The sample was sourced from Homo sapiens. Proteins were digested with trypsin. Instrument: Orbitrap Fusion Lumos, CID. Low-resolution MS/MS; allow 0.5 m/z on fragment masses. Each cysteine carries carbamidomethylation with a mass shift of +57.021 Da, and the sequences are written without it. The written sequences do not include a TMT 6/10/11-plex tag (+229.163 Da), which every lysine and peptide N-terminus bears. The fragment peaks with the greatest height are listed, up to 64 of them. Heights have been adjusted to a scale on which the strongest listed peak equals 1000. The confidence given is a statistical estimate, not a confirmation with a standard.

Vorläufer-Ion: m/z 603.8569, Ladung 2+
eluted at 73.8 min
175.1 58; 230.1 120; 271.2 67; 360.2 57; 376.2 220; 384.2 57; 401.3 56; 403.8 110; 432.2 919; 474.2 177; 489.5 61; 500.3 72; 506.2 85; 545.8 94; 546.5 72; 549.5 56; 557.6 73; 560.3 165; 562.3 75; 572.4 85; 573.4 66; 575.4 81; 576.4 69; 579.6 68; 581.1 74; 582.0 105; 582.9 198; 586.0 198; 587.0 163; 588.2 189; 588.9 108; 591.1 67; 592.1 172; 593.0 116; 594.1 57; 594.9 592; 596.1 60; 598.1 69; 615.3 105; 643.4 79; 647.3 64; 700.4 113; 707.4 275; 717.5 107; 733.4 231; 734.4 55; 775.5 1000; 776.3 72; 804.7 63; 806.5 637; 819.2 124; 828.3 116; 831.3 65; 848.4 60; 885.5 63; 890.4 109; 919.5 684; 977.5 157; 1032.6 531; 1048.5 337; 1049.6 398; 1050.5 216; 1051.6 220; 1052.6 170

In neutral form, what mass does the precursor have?
Applying (m/z − 1.00728) × 2 yields 1205.699 Da.

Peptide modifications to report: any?
Modifications to report: none.

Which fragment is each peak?
- y6, 775.5
- b2, 432.2
- b6, 919.5
- b5, 806.5
- precursor-H2O++, 594.9
- b7, 1032.6
- b4, 707.4
- b3, 560.3
- y7, 890.4
- y4, 500.3
- y6 isotope, 776.3
- y2-NH3, 271.2
- y5, 647.3
- y1, 175.1
- y3-NH3, 384.2
- y3, 401.3

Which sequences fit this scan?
{"SDQFVIIR": "99%"}

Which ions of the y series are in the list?
y1, y3, y4, y5, y6 and y7.

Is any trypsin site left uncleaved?
No site was missed.